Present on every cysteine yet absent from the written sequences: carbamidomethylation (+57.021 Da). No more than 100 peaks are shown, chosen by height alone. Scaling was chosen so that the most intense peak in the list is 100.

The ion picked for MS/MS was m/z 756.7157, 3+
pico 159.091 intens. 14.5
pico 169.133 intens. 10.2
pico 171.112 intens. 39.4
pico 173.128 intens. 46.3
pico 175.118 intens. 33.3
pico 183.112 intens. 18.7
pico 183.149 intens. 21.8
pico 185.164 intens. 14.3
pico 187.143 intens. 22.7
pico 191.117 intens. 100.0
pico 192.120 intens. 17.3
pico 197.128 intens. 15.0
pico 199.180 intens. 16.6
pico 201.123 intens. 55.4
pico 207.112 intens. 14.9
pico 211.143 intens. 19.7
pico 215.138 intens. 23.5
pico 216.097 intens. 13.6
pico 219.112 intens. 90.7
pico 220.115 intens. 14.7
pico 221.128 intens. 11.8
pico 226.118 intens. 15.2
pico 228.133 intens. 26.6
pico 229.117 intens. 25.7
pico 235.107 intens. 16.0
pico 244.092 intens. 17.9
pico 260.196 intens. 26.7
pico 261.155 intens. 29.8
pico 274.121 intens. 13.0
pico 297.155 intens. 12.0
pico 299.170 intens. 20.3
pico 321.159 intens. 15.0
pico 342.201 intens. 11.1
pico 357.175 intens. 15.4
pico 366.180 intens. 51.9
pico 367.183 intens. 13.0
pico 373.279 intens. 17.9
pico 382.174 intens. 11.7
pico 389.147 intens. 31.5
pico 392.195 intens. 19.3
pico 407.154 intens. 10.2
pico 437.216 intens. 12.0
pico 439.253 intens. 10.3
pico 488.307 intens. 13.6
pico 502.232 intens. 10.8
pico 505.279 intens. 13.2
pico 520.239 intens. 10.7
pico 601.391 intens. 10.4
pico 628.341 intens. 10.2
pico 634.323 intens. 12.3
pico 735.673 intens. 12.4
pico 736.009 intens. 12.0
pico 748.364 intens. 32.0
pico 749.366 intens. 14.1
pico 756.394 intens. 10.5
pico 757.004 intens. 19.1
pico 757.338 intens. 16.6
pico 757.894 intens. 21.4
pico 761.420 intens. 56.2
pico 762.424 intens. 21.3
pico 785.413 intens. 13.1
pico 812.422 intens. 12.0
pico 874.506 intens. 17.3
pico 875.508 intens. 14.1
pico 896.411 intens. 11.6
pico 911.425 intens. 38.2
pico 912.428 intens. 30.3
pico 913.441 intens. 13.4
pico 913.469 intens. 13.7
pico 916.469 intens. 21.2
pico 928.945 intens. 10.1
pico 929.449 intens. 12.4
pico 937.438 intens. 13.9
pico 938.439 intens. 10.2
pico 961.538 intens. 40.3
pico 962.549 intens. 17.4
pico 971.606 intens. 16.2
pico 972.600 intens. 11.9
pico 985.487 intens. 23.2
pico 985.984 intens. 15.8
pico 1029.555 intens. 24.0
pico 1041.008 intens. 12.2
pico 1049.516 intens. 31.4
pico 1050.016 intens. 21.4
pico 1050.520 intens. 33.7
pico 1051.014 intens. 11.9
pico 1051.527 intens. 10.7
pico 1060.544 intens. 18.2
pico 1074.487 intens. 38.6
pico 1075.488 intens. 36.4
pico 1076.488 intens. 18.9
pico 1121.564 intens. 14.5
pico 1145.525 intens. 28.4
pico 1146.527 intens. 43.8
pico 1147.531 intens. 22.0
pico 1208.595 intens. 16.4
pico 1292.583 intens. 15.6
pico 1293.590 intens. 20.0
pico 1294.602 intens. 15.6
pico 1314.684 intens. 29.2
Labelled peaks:
- b2+, 171.112
- y3++, 187.143
- y2+, 260.196
- b3+, 299.170
- LDL internal, 342.201
- QLD internal, 357.175
- y3+, 373.279
- CLD internal, 389.147
- y4+, 488.307
- ICLD internal, 502.232
- y5+, 601.391
- y6+, 761.420
- y6+ isotope, 762.424
- b7+, 812.422
- y7+, 874.506
- y7+ isotope, 875.508
- b8+, 913.469
- y15++, 928.945
- y15++ isotope, 929.449
- y8+, 961.538
- y8+ isotope, 962.549
- y16++, 985.487
- y16++ isotope, 985.984
- y17-NH3++, 1041.008
- y17++, 1049.516
- y17++ isotope, 1050.016
- y17++ 2nd isotope, 1050.520
- y17++ 3rd isotope, 1051.014
- b9+, 1060.544
- y9+, 1121.564
- y10+, 1208.595
Best candidate: AVQLDRETFSCSICLDLLK, favoured / GIQLDRETFSCSICLDLLK, outside chance
The fragments do not clearly separate these candidates.
Observed mass: 2267.125 Da

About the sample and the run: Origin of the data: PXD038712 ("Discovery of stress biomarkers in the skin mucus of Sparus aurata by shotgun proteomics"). Derived from Sparus aurata. Recorded for this sample: material: skin mucus; treatment: hypoxia. The proteins had been digested by trypsin. Recorded on Q Exactive.